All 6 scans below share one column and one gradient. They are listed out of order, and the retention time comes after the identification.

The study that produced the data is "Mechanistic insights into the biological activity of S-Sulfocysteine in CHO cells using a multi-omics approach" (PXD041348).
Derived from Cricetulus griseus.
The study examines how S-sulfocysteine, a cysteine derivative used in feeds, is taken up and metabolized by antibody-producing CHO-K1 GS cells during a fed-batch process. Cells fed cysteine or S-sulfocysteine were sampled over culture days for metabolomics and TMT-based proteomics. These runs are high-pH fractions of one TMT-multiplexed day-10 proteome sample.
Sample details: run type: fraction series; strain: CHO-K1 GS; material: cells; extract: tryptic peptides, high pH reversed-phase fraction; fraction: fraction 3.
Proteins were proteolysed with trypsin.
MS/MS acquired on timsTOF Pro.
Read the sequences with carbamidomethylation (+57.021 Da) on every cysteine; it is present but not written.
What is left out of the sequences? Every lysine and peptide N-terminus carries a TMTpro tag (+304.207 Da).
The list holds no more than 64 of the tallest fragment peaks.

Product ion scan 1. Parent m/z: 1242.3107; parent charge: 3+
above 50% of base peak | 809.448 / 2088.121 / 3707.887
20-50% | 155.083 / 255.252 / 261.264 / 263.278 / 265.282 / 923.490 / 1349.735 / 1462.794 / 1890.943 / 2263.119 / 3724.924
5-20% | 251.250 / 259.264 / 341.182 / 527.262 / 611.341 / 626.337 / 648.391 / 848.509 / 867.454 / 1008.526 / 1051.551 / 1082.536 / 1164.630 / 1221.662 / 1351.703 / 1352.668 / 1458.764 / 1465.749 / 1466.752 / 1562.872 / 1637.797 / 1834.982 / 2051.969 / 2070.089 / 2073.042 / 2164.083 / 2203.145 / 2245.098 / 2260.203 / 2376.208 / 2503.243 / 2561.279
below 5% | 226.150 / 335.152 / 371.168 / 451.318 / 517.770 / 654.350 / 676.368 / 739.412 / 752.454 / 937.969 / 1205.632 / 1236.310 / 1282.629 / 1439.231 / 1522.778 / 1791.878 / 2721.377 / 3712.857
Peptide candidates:
- TELSLCTNELGDPGVCLVLQGLQNPTCK - very high
Assigned peaks: 451.318 [y1+]; 611.341 [y2+]; 809.448 [y4+]; 923.490 [y5+]; 1051.551 [y6+]; 1164.630 [y7+]; 1221.662 [y8+]; 1349.735 [y9+]; 1462.794 [y10+]; 1834.982 [y13+]; 2088.121 [y16+]; 2203.145 [y17+]; 2260.203 [y18+]; 1439.231 [y23++]; 648.391 [b3+]; 848.509 [b5+]; 1008.526 [b6+]; 1352.668 [b9+]; 1465.749 [b10+]; 1522.778 [b11+]; 1637.797 [b12+]; 1791.878 [b14+]; 1890.943 [b15+]; 2164.083 [b17+]; 2263.119 [b18+]; 2376.208 [b19+]; 2561.279 [b21+]; 517.770 [y6-NH3++]; 2070.089 [y16-H2O+]; 1205.632 [b8-H2O+]; 2245.098 [b18-H2O+]; 1236.310 [p-H2O+++]; 3724.924 [p+]; 155.083 [internal PG]; 527.262 [internal PGVCL]; 1466.752 [b10+ iso1]
Elution time: 167.7 minutes

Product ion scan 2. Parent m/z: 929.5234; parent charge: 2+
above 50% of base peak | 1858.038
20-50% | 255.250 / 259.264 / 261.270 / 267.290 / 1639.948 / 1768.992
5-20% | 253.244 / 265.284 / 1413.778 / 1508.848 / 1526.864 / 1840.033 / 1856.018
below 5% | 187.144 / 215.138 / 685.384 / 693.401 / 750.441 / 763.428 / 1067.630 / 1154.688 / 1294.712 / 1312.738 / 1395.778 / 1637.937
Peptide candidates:
- KDGSASGTTLLEA - very high
Assigned peaks: 1067.630 [b5+]; 1312.738 [b8+]; 1413.778 [b9+]; 1526.864 [b10+]; 1639.948 [b11+]; 1768.992 [b12+]; 1294.712 [b8-H2O+]; 1395.778 [b9-H2O+]; 1508.848 [b10-H2O+]; 1858.038 [p+]
Elution time: 90.9 minutes

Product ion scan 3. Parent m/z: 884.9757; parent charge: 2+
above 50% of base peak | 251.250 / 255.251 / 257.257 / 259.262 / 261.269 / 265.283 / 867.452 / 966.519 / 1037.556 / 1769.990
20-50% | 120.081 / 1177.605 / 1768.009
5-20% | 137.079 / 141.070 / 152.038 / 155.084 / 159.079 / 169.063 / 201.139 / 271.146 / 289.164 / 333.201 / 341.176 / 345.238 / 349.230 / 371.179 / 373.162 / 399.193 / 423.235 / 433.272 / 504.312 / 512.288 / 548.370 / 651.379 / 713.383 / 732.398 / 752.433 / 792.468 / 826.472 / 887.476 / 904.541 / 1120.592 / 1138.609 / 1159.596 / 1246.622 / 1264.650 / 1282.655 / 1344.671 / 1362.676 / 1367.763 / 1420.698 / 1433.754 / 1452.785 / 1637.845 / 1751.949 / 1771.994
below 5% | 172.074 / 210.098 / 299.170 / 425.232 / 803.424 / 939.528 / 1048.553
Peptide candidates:
- QAFTDVATGSLGQGL - very high
Assigned peaks: 732.398 [y8+]; 803.424 [y9+]; 433.272 [b1+]; 504.312 [b2+]; 651.379 [b3+]; 752.433 [b4+]; 867.452 [b5+]; 966.519 [b6+]; 1037.556 [b7+]; 1138.609 [b8+]; 1282.655 [b10+]; 1452.785 [b12+]; 1637.845 [b14+]; 299.170 [y3-H2O+]; 1120.592 [b8-H2O+]; 1177.605 [b9-H2O+]; 1264.650 [b10-H2O+]; 120.081 [imm. F]
Elution time: 137.0 minutes

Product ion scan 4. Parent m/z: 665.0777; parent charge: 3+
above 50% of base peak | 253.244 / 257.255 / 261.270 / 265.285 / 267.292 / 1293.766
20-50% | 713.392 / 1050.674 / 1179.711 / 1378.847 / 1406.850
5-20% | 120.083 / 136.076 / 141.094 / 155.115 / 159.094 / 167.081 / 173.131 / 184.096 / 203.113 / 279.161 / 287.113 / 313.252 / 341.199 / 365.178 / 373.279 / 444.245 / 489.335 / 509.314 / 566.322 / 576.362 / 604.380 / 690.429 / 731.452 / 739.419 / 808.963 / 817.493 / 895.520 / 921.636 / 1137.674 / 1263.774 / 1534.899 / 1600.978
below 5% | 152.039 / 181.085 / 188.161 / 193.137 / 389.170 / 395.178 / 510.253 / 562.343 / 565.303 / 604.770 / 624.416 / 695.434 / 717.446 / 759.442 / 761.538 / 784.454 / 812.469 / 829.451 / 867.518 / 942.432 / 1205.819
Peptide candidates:
- ALKEENIQTLLI - very high
Assigned peaks: 489.335 [b2+]; 921.636 [b3+]; 1050.674 [b4+]; 1179.711 [b5+]; 1293.766 [b6+]; 1406.850 [b7+]; 1534.899 [b8+]; 759.442 [b8-NH3++]; 1378.847 [a7+]
Elution time: 145.9 minutes

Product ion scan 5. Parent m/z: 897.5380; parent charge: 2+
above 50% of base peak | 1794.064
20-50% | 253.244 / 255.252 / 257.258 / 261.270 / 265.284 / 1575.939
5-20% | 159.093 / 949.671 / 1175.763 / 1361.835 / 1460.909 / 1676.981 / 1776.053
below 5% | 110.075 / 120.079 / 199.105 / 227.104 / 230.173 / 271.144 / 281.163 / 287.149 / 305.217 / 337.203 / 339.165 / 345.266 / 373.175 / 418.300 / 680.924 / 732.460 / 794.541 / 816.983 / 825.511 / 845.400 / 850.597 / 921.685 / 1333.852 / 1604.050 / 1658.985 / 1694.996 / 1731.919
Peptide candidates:
- LKVPEWVDTV - very high
Assigned peaks: 845.400 [y7+]; 418.300 [b1+]; 850.597 [b2+]; 949.671 [b3+]; 1175.763 [b5+]; 1361.835 [b6+]; 1460.909 [b7+]; 1575.939 [b8+]; 1676.981 [b9+]; 1658.985 [b9-H2O+]; 921.685 [a3+]; 1333.852 [a6+]; 1794.064 [p+]; 159.093 [imm. W]
Elution time: 143.3 minutes

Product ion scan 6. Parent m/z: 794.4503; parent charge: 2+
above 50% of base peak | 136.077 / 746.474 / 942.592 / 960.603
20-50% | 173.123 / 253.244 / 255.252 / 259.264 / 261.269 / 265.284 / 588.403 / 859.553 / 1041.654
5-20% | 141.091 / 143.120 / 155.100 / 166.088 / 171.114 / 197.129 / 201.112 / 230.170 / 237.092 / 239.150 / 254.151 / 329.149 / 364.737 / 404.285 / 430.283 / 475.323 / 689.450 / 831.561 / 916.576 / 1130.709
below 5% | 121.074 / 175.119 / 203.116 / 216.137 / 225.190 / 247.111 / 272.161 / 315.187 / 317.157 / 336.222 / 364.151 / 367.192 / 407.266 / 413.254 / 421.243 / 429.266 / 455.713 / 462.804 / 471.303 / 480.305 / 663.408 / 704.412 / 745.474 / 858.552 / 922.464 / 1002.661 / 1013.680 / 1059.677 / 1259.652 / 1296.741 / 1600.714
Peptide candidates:
- VALTGLTVAEYF - very high
Assigned peaks: 166.088 [y1+]; 329.149 [y2+]; 404.285 [b1+]; 475.323 [b2+]; 588.403 [b3+]; 689.450 [b4+]; 746.474 [b5+]; 859.553 [b6+]; 960.603 [b7+]; 1059.677 [b8+]; 1130.709 [b9+]; 942.592 [b7-H2O+]; 1041.654 [b8-H2O+]; 831.561 [a6+]; 171.114 [internal GL]; 254.151 [internal LTG-H2O]; 272.161 [internal LTG]; 364.151 [internal AEY]; 136.077 [imm. Y]
Elution time: 171.4 minutes